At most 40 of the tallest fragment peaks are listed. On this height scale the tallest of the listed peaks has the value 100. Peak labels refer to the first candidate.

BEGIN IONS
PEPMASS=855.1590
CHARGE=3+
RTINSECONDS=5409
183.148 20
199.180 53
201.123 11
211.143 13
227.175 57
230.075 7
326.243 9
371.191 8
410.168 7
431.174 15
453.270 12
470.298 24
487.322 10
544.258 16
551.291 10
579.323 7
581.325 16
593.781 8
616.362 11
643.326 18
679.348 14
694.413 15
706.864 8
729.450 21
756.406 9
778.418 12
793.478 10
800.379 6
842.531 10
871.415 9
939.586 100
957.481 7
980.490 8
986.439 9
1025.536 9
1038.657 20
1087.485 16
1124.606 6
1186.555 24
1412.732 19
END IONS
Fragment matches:
m/z 939.586: y8
m/z 227.175: b2
m/z 199.180: a2
m/z 470.298: y8++
m/z 729.450: y6
m/z 1038.657: y9
m/z 183.148: int(PL-CO)
m/z 1412.732: b13
m/z 581.325: int(PLLEQ)
m/z 694.413: int(PLLEQL)
m/z 211.143: int(PL)
m/z 453.270: int(PLLE)
m/z 201.123: int(VT)
m/z 616.362: y5
m/z 487.322: y4
m/z 842.531: y7
m/z 326.243: b3
m/z 371.191: int(LEQ)
m/z 706.864: b13++
m/z 230.075: int(ND)
Shortlist: {"ILVTDAKIDDVNDIVPLLEQLVK": "90%"}
Modified residues: none | Calculated monoisotopic mass: 2562.4520 Da | Error: +1.2 ppm | Matched intensity: 67% | Backbone bonds with an ion: 9 of 22 | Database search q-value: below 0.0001 | Taxon: Phaeodactylum tricornutum

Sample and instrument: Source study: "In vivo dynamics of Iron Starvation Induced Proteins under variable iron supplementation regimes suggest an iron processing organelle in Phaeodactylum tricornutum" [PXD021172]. Taxonomy: Phaeodactylum tricornutum. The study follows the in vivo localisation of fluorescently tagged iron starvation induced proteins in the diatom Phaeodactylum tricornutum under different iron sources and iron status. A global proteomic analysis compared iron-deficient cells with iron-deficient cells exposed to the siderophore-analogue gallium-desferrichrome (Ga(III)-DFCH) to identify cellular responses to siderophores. Recorded for this sample: material: cells. For digestion, trypsin was used. Acquisition was done on Q Exactive Plus.